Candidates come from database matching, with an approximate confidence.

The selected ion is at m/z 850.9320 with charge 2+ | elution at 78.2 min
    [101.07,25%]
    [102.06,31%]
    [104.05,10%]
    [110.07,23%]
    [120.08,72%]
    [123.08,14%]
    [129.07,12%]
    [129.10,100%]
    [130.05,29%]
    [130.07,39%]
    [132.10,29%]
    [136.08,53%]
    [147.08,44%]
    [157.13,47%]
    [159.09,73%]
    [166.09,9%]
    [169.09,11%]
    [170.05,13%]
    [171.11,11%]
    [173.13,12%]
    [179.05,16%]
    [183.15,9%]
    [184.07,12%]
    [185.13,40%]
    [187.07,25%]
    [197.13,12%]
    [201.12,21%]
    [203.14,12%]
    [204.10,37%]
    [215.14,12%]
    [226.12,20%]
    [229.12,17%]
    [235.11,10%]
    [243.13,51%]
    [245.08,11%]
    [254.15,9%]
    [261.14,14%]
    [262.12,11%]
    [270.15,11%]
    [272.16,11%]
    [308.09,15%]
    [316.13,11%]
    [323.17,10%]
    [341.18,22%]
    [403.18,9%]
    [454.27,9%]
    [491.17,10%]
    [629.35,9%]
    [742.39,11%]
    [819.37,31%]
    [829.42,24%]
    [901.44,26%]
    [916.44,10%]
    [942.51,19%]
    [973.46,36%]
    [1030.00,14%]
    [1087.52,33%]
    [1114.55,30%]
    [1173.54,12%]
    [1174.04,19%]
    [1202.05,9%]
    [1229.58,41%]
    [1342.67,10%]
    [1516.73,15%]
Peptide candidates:
1) ALSSLDGDLSGRYYAL | 0.99
Mods: none | Calculated mass: 1699.8417 Da | Share of listed intensity explained: 27% | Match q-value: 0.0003 | Protein: Creatine kinase B-type (Ckb, Q04447) | Species: Mus musculus | Neutral mass: 1699.849 Da | Stretches of unproven order: A1-L2, G7-D8, G11-Y14
Peak identities:
    [101.07,25%] <none>
    [102.06,31%] <none>
    [104.05,10%] <none>
    [110.07,23%] <none>
    [120.08,72%] <none>
    [123.08,14%] <none>
    [129.07,12%] <none>
    [129.10,100%] <none>
    [130.05,29%] <none>
    [130.07,39%] <none>
    [132.10,29%] <y1>
    [136.08,53%] <imm. Y>
    [147.08,44%] <none>
    [157.13,47%] <a2>
    [159.09,73%] <none>
    [166.09,9%] <none>
    [169.09,11%] <none>
    [170.05,13%] <none>
    [171.11,11%] <none>
    [173.13,12%] <none>
    [179.05,16%] <none>
    [183.15,9%] <none>
    [184.07,12%] <none>
    [185.13,40%] <b2>
    [187.07,25%] <none>
    [197.13,12%] <none>
    [201.12,21%] <none>
    [203.14,12%] <y2>
    [204.10,37%] <none>
    [215.14,12%] <none>
    [226.12,20%] <none>
    [229.12,17%] <none>
    [235.11,10%] <none>
    [243.13,51%] <none>
    [245.08,11%] <none>
    [254.15,9%] <b3-H2O>
    [261.14,14%] <none>
    [262.12,11%] <none>
    [270.15,11%] <none>
    [272.16,11%] <b3>
    [308.09,15%] <none>
    [316.13,11%] <none>
    [323.17,10%] <none>
    [341.18,22%] <b4-H2O>
    [403.18,9%] <int. SSLD>
    [454.27,9%] <b5-H2O>
    [491.17,10%] <none>
    [629.35,9%] <none>
    [742.39,11%] <y6>
    [819.37,31%] <none>
    [829.42,24%] <y7>
    [901.44,26%] <none>
    [916.44,10%] <none>
    [942.51,19%] <y8>
    [973.46,36%] <none>
    [1030.00,14%] <none>
    [1087.52,33%] <none>
    [1114.55,30%] <y10>
    [1173.54,12%] <none>
    [1174.04,19%] <none>
    [1202.05,9%] <none>
    [1229.58,41%] <y11>
    [1342.67,10%] <y12>
    [1516.73,15%] <y14>

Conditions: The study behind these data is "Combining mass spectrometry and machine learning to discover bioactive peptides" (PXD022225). The sample originates from Mus musculus. Heat-stabilized tissue extracted with 0.5% acetic acid or 6 M urea, 10 kDa MWCO filtration, C8 StageTips, no reduction/alkylation; nano-LC C18 160 min gradient on Q Exactive/QE HF, top6 HCD DDA. Conditions of this sample: material: brain; strain: C57BL/KS; genotype: Lepr db/+; health: lean control; time: age 15 weeks. Digestion enzyme: none used. Spectra were acquired by HCD fragmentation.